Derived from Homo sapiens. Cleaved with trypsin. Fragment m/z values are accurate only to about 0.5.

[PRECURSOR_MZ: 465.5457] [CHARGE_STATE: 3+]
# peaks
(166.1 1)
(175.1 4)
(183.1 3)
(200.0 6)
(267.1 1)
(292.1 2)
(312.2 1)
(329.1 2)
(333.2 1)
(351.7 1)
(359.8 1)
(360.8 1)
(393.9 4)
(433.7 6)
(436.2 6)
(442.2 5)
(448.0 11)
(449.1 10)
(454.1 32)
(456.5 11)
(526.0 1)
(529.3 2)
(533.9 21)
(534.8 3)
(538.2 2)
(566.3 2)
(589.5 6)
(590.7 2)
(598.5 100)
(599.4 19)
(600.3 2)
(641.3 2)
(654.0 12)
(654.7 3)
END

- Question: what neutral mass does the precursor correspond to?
  1393.615 Da, the result of (m/z minus 1.00728) times 3.

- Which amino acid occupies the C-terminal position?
  Arginine, R.

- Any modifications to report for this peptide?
  Yep: oxidation on M10.

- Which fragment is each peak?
  175.1 [y(1)]; 538.2 [y(4)]; 433.7 [y(7) 2+]; 533.9 [y(9) 2+]; 598.5 [y(10) 2+]; 442.2 [y(11) 3+]; 200.0 [b(2)]; 393.9 [b(7) 2+]; 183.1 [b(2)-NH3]

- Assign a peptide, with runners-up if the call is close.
  AQEEAKEAEM[Oxidation]SR, probability 99%

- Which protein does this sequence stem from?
  DnaJ homolog subfamily C member 9 (DNAJC9, Q8WXX5), residues 193 to 204.

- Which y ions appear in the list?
  y1, y4, y7, y9, y10 and y11.